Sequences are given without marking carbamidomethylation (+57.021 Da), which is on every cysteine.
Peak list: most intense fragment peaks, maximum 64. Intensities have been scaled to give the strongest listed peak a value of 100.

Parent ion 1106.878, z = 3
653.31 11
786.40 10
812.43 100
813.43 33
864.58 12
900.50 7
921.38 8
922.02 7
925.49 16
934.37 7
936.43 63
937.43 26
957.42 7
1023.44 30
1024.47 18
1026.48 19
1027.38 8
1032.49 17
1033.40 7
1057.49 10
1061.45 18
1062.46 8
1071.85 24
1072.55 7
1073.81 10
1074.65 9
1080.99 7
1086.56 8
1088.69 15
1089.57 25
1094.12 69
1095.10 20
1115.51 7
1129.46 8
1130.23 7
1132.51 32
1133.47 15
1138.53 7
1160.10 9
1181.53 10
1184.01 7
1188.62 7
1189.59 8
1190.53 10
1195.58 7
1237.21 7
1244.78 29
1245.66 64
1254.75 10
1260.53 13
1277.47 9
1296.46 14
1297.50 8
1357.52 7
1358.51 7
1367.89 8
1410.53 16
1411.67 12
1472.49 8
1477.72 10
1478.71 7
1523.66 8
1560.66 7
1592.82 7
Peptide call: VNIYDVNDQAPTFNPVNYEVTIPEDIPNK - 90%
Modified residues: none
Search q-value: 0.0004
Measured neutral mass: 3317.612 Da
Order taken from the database: V1-Q9, P11-F13, P15-V20, P23-K29
Fragment annotation:
812.43: y7
925.49: y8
1026.48: y9
864.58: y15^2
921.38: y16^2
1094.12: y19^2
1129.46: y20^2
1061.45: b9
1132.51: b10
1477.72: b13
1115.51: b10-NH3
1088.69: b19-H2O^2
1188.62: b21-H2O^2
813.43: y7 isotope
1027.38: y9 isotope
1062.46: b9 isotope
1133.47: b10 isotope
1478.71: b13 isotope

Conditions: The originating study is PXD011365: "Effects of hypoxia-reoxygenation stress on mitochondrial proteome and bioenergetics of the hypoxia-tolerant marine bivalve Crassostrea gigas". The sample material stems from Magallana gigas. Sample details: material: gill mitochondria; extract: phosphoprotein-enriched mitochondrial proteins. Protein digestion was performed with trypsin. The experiment used CID for fragmentation. The fragment scans are low resolution (about ±0.5 m/z).